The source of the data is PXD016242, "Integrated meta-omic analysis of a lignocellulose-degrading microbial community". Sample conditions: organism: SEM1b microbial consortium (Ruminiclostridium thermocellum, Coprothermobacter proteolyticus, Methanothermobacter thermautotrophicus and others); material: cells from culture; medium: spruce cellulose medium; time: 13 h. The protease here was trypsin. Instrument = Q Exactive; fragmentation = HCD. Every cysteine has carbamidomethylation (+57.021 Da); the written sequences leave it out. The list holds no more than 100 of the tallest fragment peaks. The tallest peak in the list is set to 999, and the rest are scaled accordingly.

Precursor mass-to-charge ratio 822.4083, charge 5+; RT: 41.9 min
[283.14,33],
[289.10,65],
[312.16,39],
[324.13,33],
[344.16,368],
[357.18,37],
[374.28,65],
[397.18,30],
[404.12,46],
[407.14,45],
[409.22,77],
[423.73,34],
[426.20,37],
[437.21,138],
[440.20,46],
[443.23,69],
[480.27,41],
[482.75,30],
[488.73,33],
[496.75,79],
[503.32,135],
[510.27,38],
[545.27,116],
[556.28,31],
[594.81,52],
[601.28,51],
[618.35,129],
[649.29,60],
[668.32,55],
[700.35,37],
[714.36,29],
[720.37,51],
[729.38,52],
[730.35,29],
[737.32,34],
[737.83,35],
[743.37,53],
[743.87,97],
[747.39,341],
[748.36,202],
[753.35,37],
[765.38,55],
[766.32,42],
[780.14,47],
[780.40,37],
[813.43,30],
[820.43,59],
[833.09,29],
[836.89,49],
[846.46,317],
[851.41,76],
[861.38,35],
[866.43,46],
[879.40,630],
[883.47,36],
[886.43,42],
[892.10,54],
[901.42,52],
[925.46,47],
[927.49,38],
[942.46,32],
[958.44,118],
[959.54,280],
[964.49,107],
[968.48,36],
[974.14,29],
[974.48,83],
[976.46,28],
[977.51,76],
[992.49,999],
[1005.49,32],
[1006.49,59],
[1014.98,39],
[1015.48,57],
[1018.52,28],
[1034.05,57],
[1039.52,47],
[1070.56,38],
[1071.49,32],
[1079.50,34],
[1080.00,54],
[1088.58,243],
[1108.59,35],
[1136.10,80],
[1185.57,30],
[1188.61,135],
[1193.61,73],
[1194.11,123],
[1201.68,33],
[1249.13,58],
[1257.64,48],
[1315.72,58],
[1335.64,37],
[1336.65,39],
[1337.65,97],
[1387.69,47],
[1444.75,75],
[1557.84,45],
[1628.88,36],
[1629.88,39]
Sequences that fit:
#1 IGEHPDVMLPVM(+15.99)VCQDGFITSHAIENIELVEDEKVK	99%
Mods: oxidation on M12; Formula: C179H287N45O59S3; Calculated monoisotopic mass: 4107.0003 Da; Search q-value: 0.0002
Fragment ions: CQ internal (289.10), PDV internal (312.16), GEH internal (324.13), PVM(+15.99) internal (344.16), IEN internal (357.18), y3 (374.28), TSHA internal (397.18), CQD internal (404.12), M(+15.99)VC internal (407.14), a4 (409.22), y7^2+ (423.73), b4 (437.21), b8^2+ (440.20), PVM(+15.99)V internal (443.23), y8^2+ (480.27), b9^2+ (496.75), y4 (503.32), b10^2+ (545.27), PDVML internal (556.28), b11^2+ (594.81), y5 (618.35), b6 (649.29), b12^2+ (668.32), y12-17^2+ (714.36), a7 (720.37), y6-18 (729.38), b7-18 (730.35), y6 (747.39), b7 (748.36), y7 (846.46), a8 (851.41), b8 (879.40), y15^2+ (883.47), y23^3+ (892.10), y8 (959.54), a9 (964.49), y25^3+ (974.14), b9-18 (974.48), y17^2+ (977.51), b9 (992.49), y18^2+ (1034.05), y27^3+ (1039.52), y9-18 (1070.56), y9 (1088.58), y20^2+ (1136.10), b11 (1188.61), y21^2+ (1193.61), y21^2+ M+1 (1194.11), y10 (1201.68), y22-17^2+ (1249.13), y22^2+ (1257.64), y11 (1315.72), b12 (1335.64), b12 M+1 (1336.65), y23^2+ (1337.65), y12 (1444.75), y13 (1557.84), y14 (1628.88), y14 M+1 (1629.88)